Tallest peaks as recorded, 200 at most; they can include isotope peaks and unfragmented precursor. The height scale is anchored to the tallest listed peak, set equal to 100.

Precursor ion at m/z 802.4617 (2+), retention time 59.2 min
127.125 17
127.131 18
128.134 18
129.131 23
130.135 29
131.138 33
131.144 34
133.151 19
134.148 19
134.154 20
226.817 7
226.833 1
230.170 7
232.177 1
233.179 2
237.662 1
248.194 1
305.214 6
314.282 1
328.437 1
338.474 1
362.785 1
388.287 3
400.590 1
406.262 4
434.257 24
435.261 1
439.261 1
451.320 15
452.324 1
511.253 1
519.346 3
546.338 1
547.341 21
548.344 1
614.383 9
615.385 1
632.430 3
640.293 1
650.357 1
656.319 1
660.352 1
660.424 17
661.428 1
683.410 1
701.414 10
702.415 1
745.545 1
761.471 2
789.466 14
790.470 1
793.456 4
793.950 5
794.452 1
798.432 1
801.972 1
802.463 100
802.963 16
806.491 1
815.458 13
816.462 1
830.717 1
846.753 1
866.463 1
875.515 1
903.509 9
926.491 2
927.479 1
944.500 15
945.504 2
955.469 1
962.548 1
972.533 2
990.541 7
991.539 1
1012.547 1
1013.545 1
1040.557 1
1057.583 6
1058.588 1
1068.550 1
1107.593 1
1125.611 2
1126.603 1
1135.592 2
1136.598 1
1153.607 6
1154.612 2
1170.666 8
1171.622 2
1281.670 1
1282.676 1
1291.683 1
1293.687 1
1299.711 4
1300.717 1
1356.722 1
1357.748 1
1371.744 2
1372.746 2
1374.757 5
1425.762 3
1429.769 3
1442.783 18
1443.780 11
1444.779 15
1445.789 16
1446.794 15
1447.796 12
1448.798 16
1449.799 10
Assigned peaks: 451.320 y1 +K[+304.2071]; 614.383 y2 +Y; 701.414 y3 +S; 815.458 y4 +N; 944.500 y5 +E; 1057.583 y6 +I; 1170.666 y7 +L; 434.257 b1 +[+304.2071]-E; 547.341 b2 +L; 660.424 b3 +I; 789.466 b4 +E; 903.509 b5 +N; 990.541 b6 +S; 1153.607 b7 +Y; 683.410 y3-H2O; 798.432 y4-NH3; 926.491 y5-H2O; 927.479 y5-NH3; 1040.557 y6-NH3; 972.533 b6-H2O; 1135.592 b7-H2O; 406.262 a1; 519.346 a2; 632.430 a3; 761.471 a4; 875.515 a5; 962.548 a6; 1125.611 a7; 793.456 p-H2O 2+; 793.950 p-NH3 2+; 802.463 p 2+; 305.214 tag ion; 127.125 reporter ion; 127.131 reporter ion; 128.134 reporter ion; 129.131 reporter ion; 130.135 reporter ion; 131.138 reporter ion; 131.144 reporter ion; 133.151 reporter ion; 134.148 reporter ion; 134.154 reporter ion; 435.261 b1 iso1; 452.324 y1 iso1; 548.344 b2 iso1; 615.385 y2 iso1; 661.428 b3 iso1; 702.415 y3 iso1; 790.470 b4 iso1; 794.452 p-NH3 2+ iso1; 802.963 p 2+ iso1; 816.462 y4 iso1; 945.504 y5 iso1; 991.539 b6 iso1; 1058.588 y6 iso1; 1136.598 b7-H2O iso1; 1154.612 b7 iso1
Hits:
1) [+304.2071]-ELIENSYK[+304.2071] (near certain)
Mods: a TMTpro tag on the N-terminus and a TMTpro tag on K8
Formula: C60[13C]14H120N12[15N]4O22
Precursor error: -1.6 ppm
Share of listed intensity explained: 77%
Bonds covered: 7 of 7
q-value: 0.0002
Measured neutral mass: 1602.909 Da
Order taken from the database: none

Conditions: The sample comes from Bdellovibrio bacteriovorus HD100. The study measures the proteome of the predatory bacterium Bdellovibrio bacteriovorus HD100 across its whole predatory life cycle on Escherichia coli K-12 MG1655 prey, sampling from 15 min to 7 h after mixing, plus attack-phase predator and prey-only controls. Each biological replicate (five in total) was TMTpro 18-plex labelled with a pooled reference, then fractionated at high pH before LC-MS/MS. Conditions of this sample: strain: HD100 and K-12 MG1655; material: cell pellet; genotype: wild type; medium: Ca/HEPES buffer. Protease used: trypsin. The spectra were recorded on Orbitrap Fusion Lumos.